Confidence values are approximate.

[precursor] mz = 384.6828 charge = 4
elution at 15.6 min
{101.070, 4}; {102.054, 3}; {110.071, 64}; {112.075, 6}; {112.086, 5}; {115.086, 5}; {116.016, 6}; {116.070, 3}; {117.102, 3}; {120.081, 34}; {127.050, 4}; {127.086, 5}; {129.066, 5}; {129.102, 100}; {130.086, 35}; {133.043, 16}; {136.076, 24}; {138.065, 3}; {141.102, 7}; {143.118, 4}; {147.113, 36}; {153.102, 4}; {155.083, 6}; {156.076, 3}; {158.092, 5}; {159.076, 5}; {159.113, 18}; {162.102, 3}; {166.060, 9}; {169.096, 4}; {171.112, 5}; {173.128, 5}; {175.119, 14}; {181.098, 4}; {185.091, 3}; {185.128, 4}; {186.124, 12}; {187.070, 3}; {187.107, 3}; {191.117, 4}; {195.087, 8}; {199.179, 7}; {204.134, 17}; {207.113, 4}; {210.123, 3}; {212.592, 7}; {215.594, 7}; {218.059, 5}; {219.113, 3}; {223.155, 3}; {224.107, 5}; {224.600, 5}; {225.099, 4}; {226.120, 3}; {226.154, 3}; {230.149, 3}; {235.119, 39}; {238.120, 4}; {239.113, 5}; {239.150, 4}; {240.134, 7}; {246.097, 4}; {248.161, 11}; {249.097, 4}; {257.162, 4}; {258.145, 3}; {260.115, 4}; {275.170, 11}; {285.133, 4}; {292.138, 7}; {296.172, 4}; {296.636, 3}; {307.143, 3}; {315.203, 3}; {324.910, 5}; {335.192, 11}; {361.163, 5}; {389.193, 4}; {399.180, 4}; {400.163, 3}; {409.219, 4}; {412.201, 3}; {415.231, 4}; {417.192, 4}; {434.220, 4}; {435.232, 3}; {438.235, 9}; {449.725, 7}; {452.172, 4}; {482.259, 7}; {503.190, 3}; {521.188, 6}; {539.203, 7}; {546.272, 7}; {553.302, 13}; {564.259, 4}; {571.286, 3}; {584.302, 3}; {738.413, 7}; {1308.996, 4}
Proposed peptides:
* PHGC[Carbamidomethyl]SVC[Carbamidomethyl]GKAFSTK (near certain)
Modifications: carbamidomethylation on C4 and carbamidomethylation on C7
Chemical formula: C64H102N20O20S2
Calculated mass: 1534.7021 Da
Mass error: +0.0 ppm
Share of listed intensity explained: 50%
Cleavages seen: 11 of 13
Order not fixed by the main ion series: P1-H2, G8-K9
Ion assignments: 147.113 y1 +K, 248.161 y2 +T, 335.192 y3 +S, 482.259 y4 +F, 553.302 y5 +A, 738.413 y7 +GK, 449.725 y8²⁺ +C[Carbamidomethyl], 235.119 b2 +PH, 292.138 b3 +G, 452.172 b4 +C[Carbamidomethyl], 539.203 b5 +S, 129.102 y1-H2O, 130.086 y1-NH3, 230.149 y2-H2O, 116.070 y2-NH3²⁺, 521.188 b5-H2O, 257.162 int GKA, 417.192 int C[Carbamidomethyl]GKA, 110.071 immonium H, 120.081 immonium F, 133.043 immonium C(cam)

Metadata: Recorded for this sample: run type: standard. Fragment ions were generated by HCD. Material: synthetic peptides.